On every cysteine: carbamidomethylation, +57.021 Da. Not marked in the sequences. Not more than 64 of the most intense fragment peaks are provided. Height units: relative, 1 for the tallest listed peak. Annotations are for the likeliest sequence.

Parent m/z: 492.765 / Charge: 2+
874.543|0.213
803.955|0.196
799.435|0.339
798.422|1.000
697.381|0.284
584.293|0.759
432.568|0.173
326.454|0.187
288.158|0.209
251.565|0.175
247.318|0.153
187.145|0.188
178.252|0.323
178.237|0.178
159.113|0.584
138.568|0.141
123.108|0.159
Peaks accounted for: a2 = 159.113, b3 = 288.158, y5 = 584.293, y6 = 697.381, y7 = 798.422
Candidate: SVTITNHGR
Assignment confidence: high
Other candidates: -
Mods: none; Calculated monoisotopic mass: 983.5148 Da; Cleavages seen: 3 of 8; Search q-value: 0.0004; Source protein: Cytoplasmic aconitate hydratase (aco-1, Q23500); Protein positions: 411-419; Residues whose order the peaks leave open: S1-V2, T5-R9

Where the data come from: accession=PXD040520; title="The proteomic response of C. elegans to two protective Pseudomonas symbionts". The sample originates from Caenorhabditis elegans. Sample details: material: whole body; genotype: wild type; treatment: Escherichia coli OP50 (control); time: 12 h post L4 (young adult); medium: peptone-free medium plates. Protease used: trypsin. MS instrument: Orbitrap Fusion Lumos | fragmentation: HCD.